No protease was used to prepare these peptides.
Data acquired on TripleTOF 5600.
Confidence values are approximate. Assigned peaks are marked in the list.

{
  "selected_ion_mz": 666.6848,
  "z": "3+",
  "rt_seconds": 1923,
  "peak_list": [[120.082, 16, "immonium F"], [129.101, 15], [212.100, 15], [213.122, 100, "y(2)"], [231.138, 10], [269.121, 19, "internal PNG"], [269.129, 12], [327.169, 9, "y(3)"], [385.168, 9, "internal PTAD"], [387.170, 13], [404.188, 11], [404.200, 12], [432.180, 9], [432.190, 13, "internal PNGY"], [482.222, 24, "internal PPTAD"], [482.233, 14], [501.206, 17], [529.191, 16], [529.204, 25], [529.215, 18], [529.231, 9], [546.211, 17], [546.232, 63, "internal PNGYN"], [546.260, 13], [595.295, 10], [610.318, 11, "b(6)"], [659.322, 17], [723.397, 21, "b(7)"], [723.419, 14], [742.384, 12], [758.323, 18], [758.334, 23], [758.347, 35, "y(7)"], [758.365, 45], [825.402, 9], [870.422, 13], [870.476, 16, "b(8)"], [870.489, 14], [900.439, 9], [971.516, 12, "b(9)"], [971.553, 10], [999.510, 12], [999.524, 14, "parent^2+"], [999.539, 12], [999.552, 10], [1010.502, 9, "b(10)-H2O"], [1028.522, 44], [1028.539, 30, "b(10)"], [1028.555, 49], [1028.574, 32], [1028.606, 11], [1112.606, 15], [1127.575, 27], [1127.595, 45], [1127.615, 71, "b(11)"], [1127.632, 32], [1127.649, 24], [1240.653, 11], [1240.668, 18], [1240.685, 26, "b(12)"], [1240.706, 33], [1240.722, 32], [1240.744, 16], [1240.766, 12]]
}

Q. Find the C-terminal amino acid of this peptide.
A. Proline (P)

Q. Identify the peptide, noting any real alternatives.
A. KPPTADLFTGVLPNGYNPP (almost certain, 99%)

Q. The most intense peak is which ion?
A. Ion y(2) is the peak at m/z 213.122: the last 2 residues (PP), charge 1+.

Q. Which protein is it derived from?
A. Lysosomal alpha-mannosidase (MAN2B1, O00754), residues 246 to 264.

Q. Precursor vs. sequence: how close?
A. The m/z should be 666.6826 in theory, so the error is +3.4 ppm.

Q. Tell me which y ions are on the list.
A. y2, y3 and y7.